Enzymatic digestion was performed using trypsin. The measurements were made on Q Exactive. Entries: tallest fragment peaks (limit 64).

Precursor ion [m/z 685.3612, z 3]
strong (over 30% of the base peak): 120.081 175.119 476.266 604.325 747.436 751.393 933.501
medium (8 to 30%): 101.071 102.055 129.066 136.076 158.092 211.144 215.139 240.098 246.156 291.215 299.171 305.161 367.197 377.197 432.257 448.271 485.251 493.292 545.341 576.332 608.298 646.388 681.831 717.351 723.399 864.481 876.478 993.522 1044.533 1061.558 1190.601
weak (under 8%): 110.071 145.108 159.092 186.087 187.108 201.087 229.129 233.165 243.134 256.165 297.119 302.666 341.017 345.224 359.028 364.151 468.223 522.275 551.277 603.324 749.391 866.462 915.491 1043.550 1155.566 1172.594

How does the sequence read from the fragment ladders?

Neutral mass 2053.062 Da (precursor m/z 685.3612, 3+).

Stepping through the y ions from the C-terminus, beginning from water plus a proton (19.018):
y1 175.119: +156.101 = R
y3 345.224: +170.105 = a gap that may be A + V, or G + L/I (this step gives no order)
y4 432.257: +87.033 = S
y5 545.341: +113.084 = L/I
y6 646.388: +101.047 = T
y7 747.436: +101.048 = T
y8 876.478: +129.042 = E
y9 933.501: +57.023 = G
y10 1061.558: +128.057 = Q
y11 1190.601: +129.043 = E
Last y ion to MH+: 863.47 = an unassigned stretch

b series, N-terminal end first, starting from the mass of a proton (1.007):
b1 246.156: +245.149 = T with the terminal +144.10
b2 377.197: +131.041 = M
b3 476.266: +99.069 = V
b4 604.325: +128.059 = Q
b5 751.393: +147.068 = F
b6 864.481: +113.088 = L/I
b7 993.522: +129.041 = E

Reading, N- to C-terminus: (itraq4)-TMVQFLEQGETTLS<gap 170.105>R (unresolved stretches are given as masses). Mass does not tell L from I, so L stands for either.

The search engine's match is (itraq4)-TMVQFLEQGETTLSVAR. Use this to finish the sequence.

170.105: VA, 170.106 by calculation
The whole peptide comes to 2053.064 Da, against 2053.062 measured.

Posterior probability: 0.99
Fragment annotation: 175.119 (y1+); 345.224 (y3+); 432.257 (y4+); 545.341 (y5+); 646.388 (y6+); 747.436 (y7+); 876.478 (y8+); 933.501 (y9+); 1061.558 (y10+); 1190.601 (y11+); 246.156 (b1+); 377.197 (b2+); 476.266 (b3+); 604.325 (b4+); 751.393 (b5+); 864.481 (b6+); 993.522 (b7+); 158.092 (y1-NH3+); 229.129 (y2-NH3+); 915.491 (y9-H2O+); 1043.550 (y10-H2O+); 1044.533 (y10-NH3+); 522.275 (y10-H2O++); 1172.594 (y11-H2O+); 448.271 (a3+); 576.332 (a4+); 723.399 (a5+); 186.087 (int(QG)); 187.108 (int(SV)); 215.139 (int(TL)); 243.134 (int(LE)); 101.071 (imm Q); 102.055 (imm E); 120.081 (imm F); 145.108 (cleaved tag)